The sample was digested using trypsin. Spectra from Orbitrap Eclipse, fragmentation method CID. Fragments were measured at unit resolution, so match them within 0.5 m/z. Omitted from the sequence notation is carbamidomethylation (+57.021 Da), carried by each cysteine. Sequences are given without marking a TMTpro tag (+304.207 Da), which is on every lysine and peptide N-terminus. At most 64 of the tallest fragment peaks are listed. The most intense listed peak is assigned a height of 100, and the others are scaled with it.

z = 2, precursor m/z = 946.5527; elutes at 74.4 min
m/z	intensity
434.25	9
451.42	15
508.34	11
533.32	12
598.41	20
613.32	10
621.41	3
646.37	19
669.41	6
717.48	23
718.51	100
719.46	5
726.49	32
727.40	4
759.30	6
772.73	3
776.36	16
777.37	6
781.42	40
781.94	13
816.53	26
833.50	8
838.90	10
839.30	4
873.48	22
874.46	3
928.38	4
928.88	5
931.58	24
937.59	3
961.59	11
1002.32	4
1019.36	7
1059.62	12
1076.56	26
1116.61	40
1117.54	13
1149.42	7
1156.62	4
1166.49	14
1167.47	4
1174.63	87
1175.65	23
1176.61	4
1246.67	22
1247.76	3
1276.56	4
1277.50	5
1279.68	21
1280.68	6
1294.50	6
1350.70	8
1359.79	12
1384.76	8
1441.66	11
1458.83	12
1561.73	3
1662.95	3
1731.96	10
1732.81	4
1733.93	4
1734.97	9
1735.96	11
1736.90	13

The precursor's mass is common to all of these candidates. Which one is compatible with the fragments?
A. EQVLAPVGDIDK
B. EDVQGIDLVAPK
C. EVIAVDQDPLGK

Best fit: C
Count of matched b and y ions: 4 for A, 10 for B and 20 for C.

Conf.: secure
What each peak is: {"y(4)": 718.51, "b(8)": 1174.63, "b(5)": 816.53, "y(7)": 1076.56, "b(6)": 931.58, "y(8)": 1175.65, "b(4)": 717.48, "y(9)": 1246.67, "b(3)": 646.37, "y(1)": 451.42, "y(10)": 1359.79, "b(2)": 533.32, "y(11)": 1458.83, "b(7)": 1059.62, "y(6)": 961.59, "b(11)": 1441.66, "y(2)": 508.34, "b(1)": 434.25, "b(10)": 1384.76, "y(5)": 833.50, "y(4) M+1": 719.46, "b(8)-H2O": 1156.62, "y(8) M+1": 1176.61, "parent-H2O²⁺": 937.59, "y(9) M+1": 1247.76, "y(3)": 621.41}